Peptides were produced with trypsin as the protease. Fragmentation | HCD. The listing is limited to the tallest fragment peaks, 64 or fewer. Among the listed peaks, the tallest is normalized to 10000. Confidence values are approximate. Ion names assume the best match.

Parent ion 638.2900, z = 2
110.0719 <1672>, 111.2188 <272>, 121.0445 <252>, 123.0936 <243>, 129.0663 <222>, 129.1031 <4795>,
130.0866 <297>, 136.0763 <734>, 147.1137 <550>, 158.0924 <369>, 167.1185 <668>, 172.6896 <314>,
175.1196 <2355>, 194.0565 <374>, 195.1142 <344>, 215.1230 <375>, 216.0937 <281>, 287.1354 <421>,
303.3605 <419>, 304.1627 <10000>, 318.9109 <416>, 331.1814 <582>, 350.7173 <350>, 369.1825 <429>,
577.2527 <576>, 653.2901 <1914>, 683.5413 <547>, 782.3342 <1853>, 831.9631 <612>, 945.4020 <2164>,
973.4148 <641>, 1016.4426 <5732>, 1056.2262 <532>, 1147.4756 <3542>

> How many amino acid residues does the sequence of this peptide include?
10 residues long.

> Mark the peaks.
[(136.0763, "imm Y"), (158.0924, "y_1-NH3"), (175.1196, "y_1"), (287.1354, "y_2-NH3"), (304.1627, "y_2"), (331.1814, "b_3"), (653.2901, "y_5"), (782.3342, "y_6"), (945.4020, "y_7"), (1016.4426, "y_8"), (1147.4756, "y_9")]

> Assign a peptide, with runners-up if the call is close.
  KMAYEYADER (99%)